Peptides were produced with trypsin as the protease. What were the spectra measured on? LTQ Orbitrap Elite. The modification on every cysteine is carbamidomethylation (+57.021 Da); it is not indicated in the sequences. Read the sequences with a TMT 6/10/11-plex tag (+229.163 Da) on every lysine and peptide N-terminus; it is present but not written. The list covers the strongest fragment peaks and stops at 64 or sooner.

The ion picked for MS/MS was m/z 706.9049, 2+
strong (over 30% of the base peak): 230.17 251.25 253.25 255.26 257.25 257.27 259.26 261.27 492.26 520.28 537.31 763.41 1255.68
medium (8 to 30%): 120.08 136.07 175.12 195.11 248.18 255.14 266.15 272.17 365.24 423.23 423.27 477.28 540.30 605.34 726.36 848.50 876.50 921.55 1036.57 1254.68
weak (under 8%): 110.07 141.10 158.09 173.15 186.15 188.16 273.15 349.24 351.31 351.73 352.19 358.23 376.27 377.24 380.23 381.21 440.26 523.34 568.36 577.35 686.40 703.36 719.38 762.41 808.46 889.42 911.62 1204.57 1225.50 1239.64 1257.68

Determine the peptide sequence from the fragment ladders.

Precursor m/z 706.9049, charge 2+, neutral mass 1411.795 Da.

y ions, from the C-terminus, starting at water plus a proton (19.018):
y1 175.12: +156.10 = R
y2 272.17: +97.05 = P
y4 440.26: +168.09 = a mass that would fit A + P
y5 537.31: +97.05 = P
y? 808.46: +271.15 = residues left unassigned
y? 921.55: +113.09 = L/I
y? 1036.57: +115.02 = D
Whole peptide (MH+) minus the last y ion: 376.23 = F with the terminal +229.16

The b-ion series, read from the N-terminus, with a start of 1.007 (one proton):
b1 377.24: +376.23 = F with the terminal +229.16
b2 492.26: +115.02 = D
b3 605.34: +113.08 = L/I
b5 763.41: +158.07 = a mass that would fit A + S, or G + T
b6 876.50: +113.09 = L/I

These steps get as far as FDL{158.07}LP{168.09}PR, leaving the gaps open. L = Leu or Ile.

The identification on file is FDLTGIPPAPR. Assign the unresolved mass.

Gap 158.07 -> TG (158.069)
Gap 168.09 -> PA (168.090)
Total: 1411.803 Da calculated, 1411.795 Da from the precursor.

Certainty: 99%
Fragment assignments:
120.08 immonium F
158.09 y1-NH3
175.12 y1
230.17 tag ion
255.14 y2-NH3
266.15 internal-PPA
272.17 y2
349.24 a1
377.24 b1
423.23 y4-NH3
440.26 y4
492.26 b2
520.28 y5-NH3
537.31 y5
577.35 a3
605.34 b3
763.41 b5
808.46 y8
848.50 a6
876.50 b6
921.55 y9
1036.57 y10